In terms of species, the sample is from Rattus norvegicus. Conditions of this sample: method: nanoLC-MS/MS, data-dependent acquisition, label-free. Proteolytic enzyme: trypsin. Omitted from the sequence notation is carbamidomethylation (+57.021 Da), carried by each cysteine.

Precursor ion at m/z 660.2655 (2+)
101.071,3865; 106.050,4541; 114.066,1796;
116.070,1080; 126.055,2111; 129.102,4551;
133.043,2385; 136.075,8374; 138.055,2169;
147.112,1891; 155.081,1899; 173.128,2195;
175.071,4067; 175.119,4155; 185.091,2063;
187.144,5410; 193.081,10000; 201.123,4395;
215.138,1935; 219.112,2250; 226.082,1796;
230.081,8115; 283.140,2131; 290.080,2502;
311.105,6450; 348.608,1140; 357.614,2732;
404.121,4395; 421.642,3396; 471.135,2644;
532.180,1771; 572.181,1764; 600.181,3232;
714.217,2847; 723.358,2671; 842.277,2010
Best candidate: YM(+15.99)CENQATISS
How sure: confident
Lower-ranked matches: none found
Chemical formula: C52H82N14O22S2
Monoisotopic mass: 1318.5170 Da
Precursor error: -0.4 ppm
Cleavages seen: 7 of 10
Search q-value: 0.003
Source protein: Albumin (Alb, P02770)
Location: 287-297
Taxon: Rattus norvegicus
Precursor neutral mass: 1318.516 Da
Stretches of unproven order: Y1-M2, A7-I9
Annotation:
- 101.071: Q immonium
- 106.050: y1
- 133.043: C(cam) immonium
- 136.075: Y immonium
- 175.071: y2-H2O
- 193.081: y2
- 311.105: b2
- 404.121: internal CEN
- 471.135: b3
- 532.180: internal CENQ
- 572.181: a4
- 600.181: b4
- 714.217: b5
- 842.277: b6